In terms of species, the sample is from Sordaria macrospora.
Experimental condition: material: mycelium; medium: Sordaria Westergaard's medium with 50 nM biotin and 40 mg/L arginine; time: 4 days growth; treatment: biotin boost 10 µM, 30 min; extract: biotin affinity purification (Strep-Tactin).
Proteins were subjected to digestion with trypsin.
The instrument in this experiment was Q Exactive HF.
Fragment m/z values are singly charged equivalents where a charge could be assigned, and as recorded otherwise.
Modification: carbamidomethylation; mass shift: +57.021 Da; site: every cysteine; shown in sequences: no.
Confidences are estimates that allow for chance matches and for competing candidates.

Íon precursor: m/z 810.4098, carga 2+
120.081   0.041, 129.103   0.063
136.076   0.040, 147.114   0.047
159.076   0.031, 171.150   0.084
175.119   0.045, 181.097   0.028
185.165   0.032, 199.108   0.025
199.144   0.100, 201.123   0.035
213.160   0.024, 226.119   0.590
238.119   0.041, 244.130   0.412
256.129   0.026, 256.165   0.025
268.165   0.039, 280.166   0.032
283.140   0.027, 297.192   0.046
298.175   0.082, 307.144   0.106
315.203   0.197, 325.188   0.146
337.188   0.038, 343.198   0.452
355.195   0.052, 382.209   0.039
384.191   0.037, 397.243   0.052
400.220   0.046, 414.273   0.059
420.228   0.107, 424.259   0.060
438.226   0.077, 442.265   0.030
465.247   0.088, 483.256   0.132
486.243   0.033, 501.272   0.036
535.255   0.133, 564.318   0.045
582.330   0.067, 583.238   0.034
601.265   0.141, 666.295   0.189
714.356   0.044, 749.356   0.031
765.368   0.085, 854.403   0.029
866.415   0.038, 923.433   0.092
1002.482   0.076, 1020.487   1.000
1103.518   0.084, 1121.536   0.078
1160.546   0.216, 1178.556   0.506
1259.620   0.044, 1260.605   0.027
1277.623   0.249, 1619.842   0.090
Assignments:
- 147.114: y1
- 307.144: y2
- 420.228: y3
- 535.255: y4
- 666.295: y5
- 765.368: y6
- 866.415: y7
- 923.433: y8
- 1020.487: y9
- 1121.536: y10
- 1178.556: y11
- 1277.623: y12
- 244.130: b3
- 343.198: b4
- 442.265: b5
- 129.103: y1-H2O
- 1002.482: y9-H2O
- 1103.518: y10-H2O
- 1160.546: y11-H2O
- 1259.620: y12-H2O
- 1260.605: y12-NH3
- 226.119: b3-H2O
- 325.188: b4-H2O
- 424.259: b5-H2O
- 582.330: b7-H2O
- 315.203: a4
- 414.273: a5
- 159.076: int GT
- 171.150: int VV-CO
- 181.097: int TP-H2O
- 199.108: int TP
- 199.144: int VV
- 201.123: int TV
- 238.119: int GTP-H2O
- 256.129: int GTP
- 256.165: int VVG
- 601.265: int PGTVMD
Best candidate: GSVVVGTPGTVMDLCK
Confidence in the match: firm
PTMs: only the fixed ones | Elemental formula: C68H118N18O23S2 | Calculated mass: 1618.8059 Da | Share of listed intensity explained: 81% | Cleavages seen: 13 of 15 | Organism: Sordaria macrospora | Stretches of unproven order: G1-V3